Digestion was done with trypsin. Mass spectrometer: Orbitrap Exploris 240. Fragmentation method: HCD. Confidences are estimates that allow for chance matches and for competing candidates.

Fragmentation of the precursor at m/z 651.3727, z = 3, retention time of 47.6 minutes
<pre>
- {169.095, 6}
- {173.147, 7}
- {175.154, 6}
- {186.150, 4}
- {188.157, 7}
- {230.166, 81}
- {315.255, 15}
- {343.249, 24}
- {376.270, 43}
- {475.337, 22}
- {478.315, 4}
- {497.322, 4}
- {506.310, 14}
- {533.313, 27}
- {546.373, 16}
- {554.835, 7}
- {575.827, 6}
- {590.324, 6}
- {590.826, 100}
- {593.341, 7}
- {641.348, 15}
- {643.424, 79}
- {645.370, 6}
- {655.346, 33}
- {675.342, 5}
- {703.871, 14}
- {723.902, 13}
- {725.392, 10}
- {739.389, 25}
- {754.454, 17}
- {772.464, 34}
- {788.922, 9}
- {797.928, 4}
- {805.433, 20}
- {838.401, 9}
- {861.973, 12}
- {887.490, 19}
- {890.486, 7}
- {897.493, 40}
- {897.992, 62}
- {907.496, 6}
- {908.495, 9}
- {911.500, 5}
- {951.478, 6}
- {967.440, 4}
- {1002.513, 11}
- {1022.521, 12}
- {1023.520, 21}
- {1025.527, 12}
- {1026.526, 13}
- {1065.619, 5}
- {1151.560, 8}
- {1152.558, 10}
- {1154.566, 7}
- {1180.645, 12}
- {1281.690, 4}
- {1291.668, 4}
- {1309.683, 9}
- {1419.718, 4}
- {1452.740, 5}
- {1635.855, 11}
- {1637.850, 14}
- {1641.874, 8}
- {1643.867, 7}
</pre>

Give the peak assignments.
376.270 y(1) +K[+229.1629] | 475.337 y(2) +V | 546.373 y(3) +A | 643.424 y(4) +P | 772.464 y(5) +E | 887.490 y(6) +D | 1002.513 y(7) +D | 723.902 y(9)^2+ +SK[+229.1629] | 805.433 y(10)^2+ +Y | 343.249 b(1) +[+229.1629]-L | 506.310 b(2) +Y | 593.341 b(3) +S | 1065.619 b(5) +K[+229.1629]D | 533.313 b(5)^2+ | 1180.645 b(6) +D | 590.826 b(6)^2+ | 1309.683 b(7) +E | 655.346 b(7)^2+ | 703.871 b(8)^2+ +P | 739.389 b(9)^2+ +A | 788.922 b(10)^2+ +V | 754.454 y(5)-H2O | 1291.668 b(7)-H2O | 315.255 a(1) | 478.315 a(2) | 1281.690 a(7) | 645.370 parent-H2O^3+ | 169.095 int PA | 675.342 int SK[+229.1629]DD | 230.166 cleaved tag

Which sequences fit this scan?
[+229.1629]-LYSK[+229.1629]DDEPAVK[+229.1629] [0.99]

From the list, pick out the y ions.
y1, y2, y3, y4, y5, y6, y7, y9 and y10.

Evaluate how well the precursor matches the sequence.
From the calculated m/z, 651.3818, an error of -13.9 ppm follows.

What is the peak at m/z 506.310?
Assignment for m/z 506.310: b(2), i.e. the first 2 residues (LY), charge 1+.

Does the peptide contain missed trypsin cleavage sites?
1, namely after K4.